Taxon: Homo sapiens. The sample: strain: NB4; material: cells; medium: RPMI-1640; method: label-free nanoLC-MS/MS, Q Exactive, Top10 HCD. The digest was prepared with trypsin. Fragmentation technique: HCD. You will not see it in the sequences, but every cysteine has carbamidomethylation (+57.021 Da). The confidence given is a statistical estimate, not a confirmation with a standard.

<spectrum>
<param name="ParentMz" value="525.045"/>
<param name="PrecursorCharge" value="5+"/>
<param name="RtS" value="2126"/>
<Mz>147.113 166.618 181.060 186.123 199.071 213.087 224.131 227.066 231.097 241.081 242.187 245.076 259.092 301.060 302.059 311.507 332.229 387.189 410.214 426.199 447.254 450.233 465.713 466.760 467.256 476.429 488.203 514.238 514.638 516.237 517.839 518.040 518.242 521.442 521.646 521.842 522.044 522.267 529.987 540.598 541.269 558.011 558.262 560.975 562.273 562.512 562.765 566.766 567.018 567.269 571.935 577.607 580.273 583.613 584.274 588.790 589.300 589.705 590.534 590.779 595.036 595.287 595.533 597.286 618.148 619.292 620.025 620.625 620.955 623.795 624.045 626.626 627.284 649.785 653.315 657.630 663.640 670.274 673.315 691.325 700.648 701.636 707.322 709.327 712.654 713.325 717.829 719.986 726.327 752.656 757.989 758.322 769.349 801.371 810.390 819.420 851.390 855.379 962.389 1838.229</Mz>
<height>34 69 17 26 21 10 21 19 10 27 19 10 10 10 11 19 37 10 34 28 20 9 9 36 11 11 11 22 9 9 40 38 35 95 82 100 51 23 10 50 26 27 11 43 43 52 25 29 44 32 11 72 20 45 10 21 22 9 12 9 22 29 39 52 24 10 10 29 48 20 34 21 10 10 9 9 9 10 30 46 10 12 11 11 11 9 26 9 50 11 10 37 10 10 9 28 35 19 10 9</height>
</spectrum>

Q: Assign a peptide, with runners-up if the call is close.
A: EDLKEEEEGKEEDEIKEDDGKK (almost certain, 99%)

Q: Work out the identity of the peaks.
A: 147.113 y1 | 166.618 y3^2 | 186.123 int GK | 224.131 y4^2 | 227.066 b2-H2O | 231.097 int EE-CO | 241.081 int EE-H2O | 242.187 int LK | 245.076 b2 | 259.092 int EE | 311.507 y8^3 | 332.229 y3 | 387.189 int KEE | 410.214 y7^2 | 447.254 y4 | 466.760 y8^2 | 521.442 precursor-H2O^5 | 521.646 precursor-NH3^5 | 521.842 precursor-NH3^5 13C | 522.044 precursor-NH3^5 13C2 | 522.267 y9-H2O^2 | 540.598 y14^3 | 580.273 y10-NH3^2 | 583.613 y15^3 | 588.790 y10^2 | 597.286 b5-H2O | 626.626 y16^3 | 649.785 b11-H2O^2 | 653.315 y11^2 | 673.315 y6-H2O | 691.325 y6 | 709.327 y12-NH3^2 | 712.654 y18^3 | 717.829 y12^2 | 726.327 b6-H2O | 810.390 y14^2 | 819.420 y7 | 855.379 b7-H2O

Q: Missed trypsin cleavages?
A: 4 left uncut: after K4, K10, K16 and K21.

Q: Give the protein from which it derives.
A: High mobility group nucleosome-binding domain-containing protein 5 (HMGN5, P82970), residues 254 to 275.